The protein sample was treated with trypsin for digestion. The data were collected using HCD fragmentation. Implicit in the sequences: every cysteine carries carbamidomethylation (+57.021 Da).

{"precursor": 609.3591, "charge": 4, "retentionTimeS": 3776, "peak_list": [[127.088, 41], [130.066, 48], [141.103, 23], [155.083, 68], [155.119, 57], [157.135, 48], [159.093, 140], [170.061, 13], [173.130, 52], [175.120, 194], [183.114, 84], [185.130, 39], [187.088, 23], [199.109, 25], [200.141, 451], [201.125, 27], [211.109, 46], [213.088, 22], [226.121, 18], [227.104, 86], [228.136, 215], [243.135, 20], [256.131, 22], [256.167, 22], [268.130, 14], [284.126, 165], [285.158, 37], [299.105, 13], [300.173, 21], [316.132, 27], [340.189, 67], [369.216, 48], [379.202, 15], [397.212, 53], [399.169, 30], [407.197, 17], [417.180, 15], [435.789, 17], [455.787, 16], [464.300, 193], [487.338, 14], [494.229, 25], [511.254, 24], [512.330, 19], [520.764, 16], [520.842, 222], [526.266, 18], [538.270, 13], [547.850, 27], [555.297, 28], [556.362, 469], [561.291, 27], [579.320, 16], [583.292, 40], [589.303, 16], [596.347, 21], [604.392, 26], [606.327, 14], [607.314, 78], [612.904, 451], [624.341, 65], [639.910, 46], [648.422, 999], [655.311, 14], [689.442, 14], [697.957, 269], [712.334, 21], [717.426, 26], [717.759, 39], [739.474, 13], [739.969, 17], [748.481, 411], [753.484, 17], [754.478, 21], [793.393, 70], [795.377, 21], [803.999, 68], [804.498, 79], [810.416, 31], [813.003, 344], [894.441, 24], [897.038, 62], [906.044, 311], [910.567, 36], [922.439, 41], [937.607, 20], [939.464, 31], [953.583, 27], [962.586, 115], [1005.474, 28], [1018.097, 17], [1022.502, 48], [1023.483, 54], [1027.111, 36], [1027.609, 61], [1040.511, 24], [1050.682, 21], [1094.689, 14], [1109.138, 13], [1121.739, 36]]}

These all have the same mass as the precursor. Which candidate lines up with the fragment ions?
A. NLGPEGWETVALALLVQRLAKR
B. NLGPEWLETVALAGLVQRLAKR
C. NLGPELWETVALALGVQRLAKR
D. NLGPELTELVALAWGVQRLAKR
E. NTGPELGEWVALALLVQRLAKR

The answer is C, NLGPELWETVALALGVQRLAKR. A count of matched b and y ions gives 9 for A, 19 for B, 22 for C, 12 for D and 3 for E.

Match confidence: 0.99
Fragment ions:
int. GP-28: 127.088
int. GP: 155.083
int. AL-28: 157.135
W immonium: 159.093
int. TV-28: 173.130
y1: 175.120
int. TV-18: 183.114
int. AL: 185.130
int. PE-28: 199.109
a2: 200.141
int. TV: 201.125
b2-17: 211.109
int. PE: 227.104
b2: 228.136
int. EL: 243.135
int. ALA: 256.167
b3-17: 268.130
int. GPE: 284.126
b3: 285.158
int. LW: 300.173
int. WE: 316.132
int. PEL: 340.189
int. LGPE: 397.212
int. WET-18: 399.169
int. WET: 417.180
y7^2+: 435.789
y8-17^2+: 455.787
y8^2+: 464.300
y4: 487.338
b5-17: 494.229
b5: 511.254
y9-17^2+: 512.330
y9^2+: 520.842
int. PELW: 526.266
y10-17^2+: 547.850
y10^2+: 556.362
a6: 596.347
y11-17^2+: 604.392
b6-18: 606.327
b6-17: 607.314
y11^2+: 612.904
b6: 624.341
y12-17^2+: 639.910
y12^2+: 648.422
int. PELWE: 655.311
y13-17^2+: 689.442
y13^2+: 697.957
y19^3+: 717.426
y19^3+ 13C: 717.759
y14-18^2+: 739.474
y14-17^2+: 739.969
y14^2+: 748.481
y6-17: 754.478
b7-17: 793.393
y15-18^2+: 803.999
y15-18^2+ 13C: 804.498
b7: 810.416
y15^2+: 813.003
y16-18^2+: 897.038
y16^2+: 906.044
y8-17: 910.567
b8-17: 922.439
b8: 939.464
y17-18^2+: 953.583
y17^2+: 962.586
y18-18^2+: 1018.097
b9-18: 1022.502
b9-17: 1023.483
y18^2+: 1027.111
y18^2+ 13C: 1027.609
b9: 1040.511
y10-17: 1094.689